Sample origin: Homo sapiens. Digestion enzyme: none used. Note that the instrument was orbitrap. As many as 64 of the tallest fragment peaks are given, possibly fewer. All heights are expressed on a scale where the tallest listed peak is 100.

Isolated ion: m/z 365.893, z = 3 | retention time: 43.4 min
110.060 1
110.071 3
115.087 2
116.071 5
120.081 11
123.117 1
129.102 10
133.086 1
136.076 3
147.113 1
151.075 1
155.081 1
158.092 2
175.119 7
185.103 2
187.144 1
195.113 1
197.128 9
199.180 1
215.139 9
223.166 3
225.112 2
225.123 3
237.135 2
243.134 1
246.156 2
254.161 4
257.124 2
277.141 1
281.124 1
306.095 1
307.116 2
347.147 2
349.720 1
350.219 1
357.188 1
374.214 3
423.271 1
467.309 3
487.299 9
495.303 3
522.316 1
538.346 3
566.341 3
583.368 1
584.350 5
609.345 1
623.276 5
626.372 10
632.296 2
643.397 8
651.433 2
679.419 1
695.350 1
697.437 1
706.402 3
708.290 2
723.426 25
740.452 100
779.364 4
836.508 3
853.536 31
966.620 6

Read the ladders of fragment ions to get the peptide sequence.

Precursor m/z 365.893, charge 3+, neutral mass 1094.657 Da.

The y-ion series, read from the C-terminus, with a start of 19.018 (water plus a proton):
y1 175.119: +156.101 = R
y2 246.156: +71.037 = A
y3 374.214: +128.058 = Q
y4 487.299: +113.085 = L/I
y5 643.397: +156.098 = R
y6 740.452: +97.055 = P
y7 853.536: +113.084 = L/I
y8 966.620: +113.084 = L/I
End of the y ladder to MH+: 129.04 = E

The peptide in the match is ELLPRLQAR, at 1094.656 Da by calculation. The ladders do not distinguish L from I.

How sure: 99%
Identified fragments: {"158.09": "y1-NH3", "175.12": "y1", "215.14": "a2", "225.12": "b2-H2O", "243.13": "b2", "246.16": "y2", "254.16": "internal PR", "357.19": "y3-NH3", "374.21": "y3", "487.30": "y4", "495.30": "internal PRLQ", "566.34": "internal PRLQA", "626.37": "y5-NH3", "643.40": "y5", "723.43": "y6-NH3", "740.45": "y6", "836.51": "y7-NH3", "853.54": "y7", "966.62": "y8"}